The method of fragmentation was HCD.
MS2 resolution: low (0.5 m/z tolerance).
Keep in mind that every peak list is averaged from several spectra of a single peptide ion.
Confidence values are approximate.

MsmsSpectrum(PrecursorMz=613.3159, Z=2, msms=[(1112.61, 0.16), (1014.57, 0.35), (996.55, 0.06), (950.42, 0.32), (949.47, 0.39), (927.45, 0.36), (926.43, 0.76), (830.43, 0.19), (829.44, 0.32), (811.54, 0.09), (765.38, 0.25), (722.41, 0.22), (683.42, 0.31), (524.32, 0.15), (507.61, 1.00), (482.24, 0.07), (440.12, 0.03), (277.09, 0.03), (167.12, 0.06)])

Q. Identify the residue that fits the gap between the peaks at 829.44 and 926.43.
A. The spacing of 96.99 matches proline (P), whose residue mass is 97.05.

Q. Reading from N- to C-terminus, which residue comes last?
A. Arginine, written R.

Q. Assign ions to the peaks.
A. 507.61 is y9++ | 524.32 is y4 | 811.54 is y7-H2O | 829.44 is y7 | 830.43 is y7 isotope | 926.43 is y8 | 927.45 is y8 isotope | 996.55 is y9-NH3 | 1112.61 is y10

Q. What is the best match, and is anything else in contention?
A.
1. IVSPM(ox)TGYVSR | firm

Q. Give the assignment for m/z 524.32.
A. The ion observed at m/z 524.32 is y4. It represents the last 4 residues (YVSR), charge 1+.

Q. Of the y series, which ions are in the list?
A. y4, y7, y8, y9 and y10.